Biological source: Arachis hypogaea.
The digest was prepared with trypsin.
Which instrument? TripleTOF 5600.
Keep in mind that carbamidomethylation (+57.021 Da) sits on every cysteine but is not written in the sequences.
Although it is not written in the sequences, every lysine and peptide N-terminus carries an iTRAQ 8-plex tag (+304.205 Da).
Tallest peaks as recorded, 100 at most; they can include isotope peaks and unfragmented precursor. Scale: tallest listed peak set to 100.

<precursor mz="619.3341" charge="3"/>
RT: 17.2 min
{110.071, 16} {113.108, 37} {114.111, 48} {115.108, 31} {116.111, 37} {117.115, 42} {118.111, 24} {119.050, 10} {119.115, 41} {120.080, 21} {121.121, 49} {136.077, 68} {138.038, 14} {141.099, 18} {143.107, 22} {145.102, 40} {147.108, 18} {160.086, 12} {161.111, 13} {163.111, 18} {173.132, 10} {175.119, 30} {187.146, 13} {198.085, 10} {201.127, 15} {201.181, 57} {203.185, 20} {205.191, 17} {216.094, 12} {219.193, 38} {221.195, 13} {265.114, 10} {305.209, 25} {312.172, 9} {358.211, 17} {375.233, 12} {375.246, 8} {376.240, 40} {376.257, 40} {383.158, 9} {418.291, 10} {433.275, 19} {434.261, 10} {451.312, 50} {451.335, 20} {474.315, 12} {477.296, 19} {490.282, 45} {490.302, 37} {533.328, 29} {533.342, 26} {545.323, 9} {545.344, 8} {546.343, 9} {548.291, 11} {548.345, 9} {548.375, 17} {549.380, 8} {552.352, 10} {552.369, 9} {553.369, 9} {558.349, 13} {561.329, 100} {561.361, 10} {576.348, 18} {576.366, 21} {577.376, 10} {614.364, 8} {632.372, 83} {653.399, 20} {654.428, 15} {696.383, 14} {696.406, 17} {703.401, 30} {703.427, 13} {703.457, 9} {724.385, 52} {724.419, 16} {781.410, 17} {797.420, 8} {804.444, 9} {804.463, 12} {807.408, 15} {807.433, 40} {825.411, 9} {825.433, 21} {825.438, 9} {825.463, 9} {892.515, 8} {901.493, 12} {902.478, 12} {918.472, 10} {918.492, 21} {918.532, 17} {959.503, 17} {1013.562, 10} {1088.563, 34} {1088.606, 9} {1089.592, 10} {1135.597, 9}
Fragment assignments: y1 at 175.119 | y3 at 375.233 | y5 at 545.344 | y6 at 632.372 | y7 at 703.401 | y8 at 804.463 | y9 at 918.492 | b1 at 376.257 | b2 at 433.275 | b3 at 490.302 | b4 at 561.329 | b5 at 724.385 | b6 at 825.438 | y3-NH3 at 358.211 | y6-H2O at 614.364 | y10-H2O at 1013.562 | b6-H2O at 807.433 | b9-H2O at 1135.597 | imm. Y at 136.077 | reporter ion at 113.108 | reporter ion at 114.111 | reporter ion at 115.108 | reporter ion at 116.111 | reporter ion at 117.115 | reporter ion at 118.111 | reporter ion at 119.115 | reporter ion at 121.121
Putative peptide: AGGAYTLNTASAVTVR (prob. 99%)
Error: -16.2 ppm
Matched intensity: 43%
Bonds covered: 13 of 15
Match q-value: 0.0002
Observed mass: 1854.980 Da